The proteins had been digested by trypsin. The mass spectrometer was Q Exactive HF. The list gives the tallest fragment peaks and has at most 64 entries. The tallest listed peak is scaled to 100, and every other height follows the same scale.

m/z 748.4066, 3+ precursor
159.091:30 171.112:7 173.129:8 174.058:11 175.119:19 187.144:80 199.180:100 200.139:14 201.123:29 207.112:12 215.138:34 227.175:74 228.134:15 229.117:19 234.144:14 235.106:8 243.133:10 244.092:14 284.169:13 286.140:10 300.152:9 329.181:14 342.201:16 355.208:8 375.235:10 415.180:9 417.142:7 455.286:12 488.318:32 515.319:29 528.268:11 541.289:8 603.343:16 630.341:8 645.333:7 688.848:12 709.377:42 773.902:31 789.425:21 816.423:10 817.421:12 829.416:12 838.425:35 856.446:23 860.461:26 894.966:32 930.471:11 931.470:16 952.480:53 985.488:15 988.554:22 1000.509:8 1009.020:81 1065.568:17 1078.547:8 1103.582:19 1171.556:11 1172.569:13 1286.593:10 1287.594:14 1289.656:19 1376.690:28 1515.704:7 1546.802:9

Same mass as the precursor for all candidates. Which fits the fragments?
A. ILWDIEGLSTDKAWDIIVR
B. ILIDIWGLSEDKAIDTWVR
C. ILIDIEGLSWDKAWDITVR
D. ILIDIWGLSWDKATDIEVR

C, namely ILIDIEGLSWDKAWDITVR. b and y ions that find a matching peak: 4 for A, 12 for B, 21 for C and 8 for D.

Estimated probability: 0.99
Peak annotations: immonium W 159.09, internal-GL 171.11, internal-LS-CO 173.13, y1 175.12, internal-IT-CO 187.14, a2 199.18, internal-KA 200.14, internal-LS 201.12, internal-IT 215.14, b2 227.18, internal-ID 229.12, internal-IE 243.13, internal-IEG 300.15, internal-LID 342.20, y3 375.24, internal-DIEG 415.18, b4 455.29, y4 488.32, y5 603.34, y10^2+ 645.33, y11^2+ 688.85, y13^2+ 773.90, y6 789.43, y14-H2O^2+ 829.42, y14^2+ 838.43, y7 860.46, y15^2+ 894.97, y16^2+ 952.48, y8 988.55, y17-NH3^2+ 1000.51, y17^2+ 1009.02, y18^2+ 1065.57, y9 1103.58, y10 1289.66, y11 1376.69, y13 1546.80